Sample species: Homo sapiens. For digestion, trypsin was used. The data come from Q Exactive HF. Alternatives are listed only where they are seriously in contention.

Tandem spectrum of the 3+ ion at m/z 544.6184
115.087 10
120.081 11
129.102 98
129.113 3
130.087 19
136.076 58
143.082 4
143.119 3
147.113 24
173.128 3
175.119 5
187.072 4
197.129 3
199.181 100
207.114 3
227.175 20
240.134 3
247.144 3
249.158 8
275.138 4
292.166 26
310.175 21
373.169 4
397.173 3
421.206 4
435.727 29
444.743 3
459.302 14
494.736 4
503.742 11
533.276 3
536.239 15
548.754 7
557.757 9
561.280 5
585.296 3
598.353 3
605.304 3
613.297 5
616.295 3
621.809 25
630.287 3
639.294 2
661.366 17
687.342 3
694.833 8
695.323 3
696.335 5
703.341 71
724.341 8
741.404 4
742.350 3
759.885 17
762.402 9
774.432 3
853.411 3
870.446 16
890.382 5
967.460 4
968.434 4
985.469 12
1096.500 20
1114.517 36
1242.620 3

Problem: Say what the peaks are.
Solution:
120.08  F immonium
129.10  y_1-H2O
129.11  R immonium
130.09  y_1-NH3
136.08  Y immonium
147.11  y_1
199.18  a_2
227.18  b_2
292.17  y_2-H2O
310.18  y_2
373.17  internal KEN(deam)
421.21  y_3-NH3
435.73  y_6++
536.24  internal YKEN(deam)
548.75  y_8-H2O++
557.76  y_8++
561.28  internal ERFQ
613.30  y_9-NH3++
621.81  y_9++
694.83  y_10-NH3++
703.34  y_10++
741.40  y_5
759.89  y_11++
762.40  b_6
853.41  y_6-NH3
870.45  y_6
967.46  y_7-H2O
985.47  y_7
1096.50  y_8-H2O
1114.52  y_8
1242.62  y_9

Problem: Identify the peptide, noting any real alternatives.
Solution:
1. IIYKEN(deam)ERFQYK (confidence 99%)